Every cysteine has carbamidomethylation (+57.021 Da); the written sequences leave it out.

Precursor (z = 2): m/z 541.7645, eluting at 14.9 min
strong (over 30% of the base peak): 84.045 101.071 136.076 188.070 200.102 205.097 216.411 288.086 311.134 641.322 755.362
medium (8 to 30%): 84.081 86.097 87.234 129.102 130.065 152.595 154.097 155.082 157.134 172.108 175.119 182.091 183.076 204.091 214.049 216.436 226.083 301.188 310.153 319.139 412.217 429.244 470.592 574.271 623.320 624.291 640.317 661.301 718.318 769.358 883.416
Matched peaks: y3 at 301.188, y4 at 429.244, y6 at 641.322, y7 at 755.362, y8 at 883.416, b2 at 200.102, y1-H2O at 129.102, y4-NH3 at 412.217, y6-H2O at 623.320, y6-NH3 at 624.291, b2-H2O at 182.091, b2-NH3 at 183.076, b3-H2O at 310.153, b3-NH3 at 311.134, a1 at 101.071, a2 at 172.108, immonium Q-NH3 at 84.045, immonium K-NH3 at 84.081
First choice: QAQNPDQGPK 99%
PTMs: none | Chemical formula: C44H71N15O17 | Precursor error: -0.7 ppm | Explained intensity: 47% | Bond coverage: 5 of 9 | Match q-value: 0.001 | Species: Homo sapiens | Precursor neutral mass: 1081.514 Da

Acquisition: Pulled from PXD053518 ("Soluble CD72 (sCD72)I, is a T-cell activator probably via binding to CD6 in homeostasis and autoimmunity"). Species sampled: Homo sapiens. Recorded for this sample: material: activated CD4+ T cells; clinical group: healthy; extract: anti-V5 immunoprecipitation, in-gel tryptic digest. The enzyme used for digestion was trypsin. Spectra from Q Exactive HF, fragmentation method HCD.